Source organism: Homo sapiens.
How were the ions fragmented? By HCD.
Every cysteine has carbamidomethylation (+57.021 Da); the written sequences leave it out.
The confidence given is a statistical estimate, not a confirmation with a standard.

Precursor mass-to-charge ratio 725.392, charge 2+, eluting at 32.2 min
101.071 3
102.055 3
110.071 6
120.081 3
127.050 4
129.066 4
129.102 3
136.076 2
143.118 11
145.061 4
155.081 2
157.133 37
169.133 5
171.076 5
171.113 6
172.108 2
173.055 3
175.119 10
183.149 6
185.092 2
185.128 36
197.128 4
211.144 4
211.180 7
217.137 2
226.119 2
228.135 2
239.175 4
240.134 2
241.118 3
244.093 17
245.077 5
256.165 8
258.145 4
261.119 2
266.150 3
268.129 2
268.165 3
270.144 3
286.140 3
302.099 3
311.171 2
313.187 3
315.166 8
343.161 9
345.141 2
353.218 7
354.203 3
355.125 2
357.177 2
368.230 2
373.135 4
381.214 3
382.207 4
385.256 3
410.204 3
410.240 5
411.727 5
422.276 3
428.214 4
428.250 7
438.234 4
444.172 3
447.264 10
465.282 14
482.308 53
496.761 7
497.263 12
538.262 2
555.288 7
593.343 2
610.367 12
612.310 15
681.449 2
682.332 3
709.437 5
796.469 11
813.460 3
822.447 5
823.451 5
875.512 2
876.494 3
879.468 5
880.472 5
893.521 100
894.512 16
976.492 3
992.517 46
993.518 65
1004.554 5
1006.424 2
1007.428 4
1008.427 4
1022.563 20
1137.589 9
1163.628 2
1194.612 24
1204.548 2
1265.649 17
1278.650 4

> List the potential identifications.
ALAGDQ(deam)PSVQPPLR (99%)

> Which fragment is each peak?
Q immonium at 101.071, int AG at 129.066, int GD-CO at 145.061, a2 at 157.133, int GD at 173.055, y1 at 175.119, int PL-CO at 183.149, int PS at 185.092, b2 at 185.128, int PL at 211.144, int QP at 226.119, int VQ at 228.135, int AGD at 244.093, int DQ(deam) at 245.077, b3 at 256.165, int GDQ(deam) at 302.099, b4 at 313.187, int SVQ at 315.166, int LAGD at 357.177, y3-NH3 at 368.230, int AGDQ(deam) at 373.135, y3 at 385.256, b5-H2O at 410.204, b5 at 428.214, y8++ at 447.264, y4-NH3 at 465.282, y4 at 482.308, y5-NH3 at 593.343, y5 at 610.367, y6 at 709.437, y7 at 796.469, y8-H2O at 875.512, y8-NH3 at 876.494, y8 at 893.521, y9-H2O at 1004.554, y9 at 1022.563, y10 at 1137.589, y11 at 1194.612, y12 at 1265.649

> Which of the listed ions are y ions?
y1, y3, y4, y5, y6, y7, y8, y9, y10, y11 and y12.

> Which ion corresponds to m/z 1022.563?
The peak at m/z 1022.563 comes from y9, that is, the last 9 residues (QPSVQPPLR), charge 1+.

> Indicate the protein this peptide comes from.
Filamin-A (FLNA, P21333), residues 1740 to 1753.

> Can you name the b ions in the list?
b2, b3, b4 and b5.